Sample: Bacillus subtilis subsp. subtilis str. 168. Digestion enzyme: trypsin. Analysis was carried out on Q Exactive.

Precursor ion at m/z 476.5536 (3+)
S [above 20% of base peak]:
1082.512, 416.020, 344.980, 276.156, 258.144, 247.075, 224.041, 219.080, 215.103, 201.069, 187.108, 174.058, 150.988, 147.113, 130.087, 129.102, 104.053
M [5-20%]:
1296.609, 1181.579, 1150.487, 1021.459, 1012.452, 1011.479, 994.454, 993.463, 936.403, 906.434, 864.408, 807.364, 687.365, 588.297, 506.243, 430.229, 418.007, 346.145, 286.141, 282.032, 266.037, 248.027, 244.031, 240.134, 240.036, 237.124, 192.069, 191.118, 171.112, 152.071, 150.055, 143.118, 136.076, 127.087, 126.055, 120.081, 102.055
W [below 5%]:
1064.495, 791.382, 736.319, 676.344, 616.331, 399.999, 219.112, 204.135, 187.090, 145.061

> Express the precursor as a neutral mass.
In daltons, 1426.639, from (m/z − 1.00728) × 3.

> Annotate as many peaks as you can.
102.055 [Imm-E], 104.053 [Imm-M], 120.081 [Imm-F], 129.102 [y1-H2O], 130.087 [y1-NH3], 143.118 [int(VA-CO)], 147.113 [y1], 171.112 [int(VA)], 187.108 [int(DV-CO)], 191.118 [int(AF-CO)], 215.103 [int(DV)], 219.080 [a2], 219.112 [int(AF)], 247.075 [b2], 258.144 [y2-H2O], 276.156 [y2], 286.141 [int(DVA)], 346.145 [b3], 506.243 [y4], 864.408 [y7], 993.463 [y8-H2O], 994.454 [y8-NH3], 1011.479 [y8], 1064.495 [y9-H2O], 1082.512 [y9], 1181.579 [y10], 1296.609 [y11]

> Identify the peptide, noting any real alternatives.
MDVAFSRDTEEK (high, 99%)

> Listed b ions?
b2 and b3.

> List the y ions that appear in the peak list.
y1, y2, y4, y7, y8, y9, y10 and y11.

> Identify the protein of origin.
Sulfite reductase [NADPH] flavoprotein alpha-component (cysJ, O32214), residues 520 to 531.

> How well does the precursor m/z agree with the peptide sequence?
Calculated m/z: 476.5539; error: -0.6 ppm.